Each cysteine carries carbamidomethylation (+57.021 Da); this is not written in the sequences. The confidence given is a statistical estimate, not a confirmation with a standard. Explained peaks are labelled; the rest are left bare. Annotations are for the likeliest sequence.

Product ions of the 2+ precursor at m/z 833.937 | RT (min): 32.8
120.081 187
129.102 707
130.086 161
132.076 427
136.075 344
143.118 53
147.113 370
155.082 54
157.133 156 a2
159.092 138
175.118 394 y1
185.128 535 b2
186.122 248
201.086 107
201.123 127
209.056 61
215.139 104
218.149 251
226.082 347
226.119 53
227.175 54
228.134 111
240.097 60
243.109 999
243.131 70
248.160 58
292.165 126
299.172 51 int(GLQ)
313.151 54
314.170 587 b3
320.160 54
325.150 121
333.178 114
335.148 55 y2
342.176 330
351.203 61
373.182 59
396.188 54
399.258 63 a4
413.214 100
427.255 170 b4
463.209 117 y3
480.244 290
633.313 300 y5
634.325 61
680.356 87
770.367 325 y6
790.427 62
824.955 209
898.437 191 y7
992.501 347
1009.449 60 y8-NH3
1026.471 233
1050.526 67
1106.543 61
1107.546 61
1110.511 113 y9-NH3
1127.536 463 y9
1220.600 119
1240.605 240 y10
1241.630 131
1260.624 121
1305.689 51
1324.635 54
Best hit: LAELLTQQHGLQCR
Match probability: 99%
PTMs: only the fixed ones | Chemical formula: C70H119N23O22S | Calculated mass: 1665.8621 Da | From protein: Nucleolar protein 6 (NOL6, Q9H6R4) | Position in protein: 765-778 | Organism: Homo sapiens | Neutral mass: 1665.859 Da | Order not shown by the fragments: L1-A2, T6-Q7, G10-L11

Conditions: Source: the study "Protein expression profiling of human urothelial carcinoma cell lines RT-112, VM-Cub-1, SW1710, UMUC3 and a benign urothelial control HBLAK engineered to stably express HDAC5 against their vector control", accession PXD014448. Derived from Homo sapiens. Recorded for this sample: strain: UM-UC-3; material: cultured cells; genotype: HDAC5 overexpression (lentiviral); health: urothelial carcinoma; medium: DMEM GlutaMAX with 10% fetal calf serum. Enzyme: trypsin. Fragmentation was carried out by HCD, with Q Exactive as the instrument.